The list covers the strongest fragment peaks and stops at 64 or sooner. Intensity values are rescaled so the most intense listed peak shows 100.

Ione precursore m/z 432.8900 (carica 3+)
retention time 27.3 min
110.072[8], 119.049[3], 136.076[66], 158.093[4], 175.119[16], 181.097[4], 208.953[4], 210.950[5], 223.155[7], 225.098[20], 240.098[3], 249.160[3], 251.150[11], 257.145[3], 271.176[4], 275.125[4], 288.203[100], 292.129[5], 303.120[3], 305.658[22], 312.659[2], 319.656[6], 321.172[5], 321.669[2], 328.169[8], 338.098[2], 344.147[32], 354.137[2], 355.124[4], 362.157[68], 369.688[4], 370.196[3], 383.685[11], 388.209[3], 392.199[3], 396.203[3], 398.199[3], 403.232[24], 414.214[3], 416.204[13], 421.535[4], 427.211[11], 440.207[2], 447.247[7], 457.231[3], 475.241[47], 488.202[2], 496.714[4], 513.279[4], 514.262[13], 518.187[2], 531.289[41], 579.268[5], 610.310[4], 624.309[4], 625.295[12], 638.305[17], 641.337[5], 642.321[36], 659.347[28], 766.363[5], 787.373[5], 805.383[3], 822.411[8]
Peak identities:
- 175.119: y_1
- 288.203: y_2
- 403.232: y_3
- 531.289: y_4
- 659.347: y_5
- 822.411: y_6
- 225.098: b_2
- 362.157: b_3
- 475.241: b_4
- 638.305: b_5
- 319.656: b_5 2+
- 766.363: b_6
- 383.685: b_6 2+
- 158.093: y_1-NH3
- 271.176: y_2-NH3
- 513.279: y_4-H2O
- 514.262: y_4-NH3
- 257.145: y_4-H2O 2+
- 641.337: y_5-H2O
- 642.321: y_5-NH3
- 321.172: y_5-H2O 2+
- 805.383: y_6-NH3
- 344.147: b_3-H2O
- 457.231: b_4-H2O
- 496.714: b_8-NH3 2+
- 447.247: a_4
- 610.310: a_5
- 427.211: precursor-NH3 3+
- 223.155: int HI-CO
- 251.150: int HI
- 275.125: int HH
- 292.129: int YQ
- 388.209: int HHI
- 414.214: int HIY
- 110.072: immonium H
- 136.076: immonium Y
Candidates, best first:
1. SHHIYQQDLR, probability 0.90
Molecular formula: C56H85N19O17; Mass error: +8.5 ppm; Explained intensity: 83%; Backbone bonds with an ion: 8 of 9; Protein: RWD domain-containing protein 2A (RWDD2A, Q9UIY3); Protein positions: 162-171; Species: Homo sapiens

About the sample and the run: Sample species: Homo sapiens. Which fragmentation method? HCD.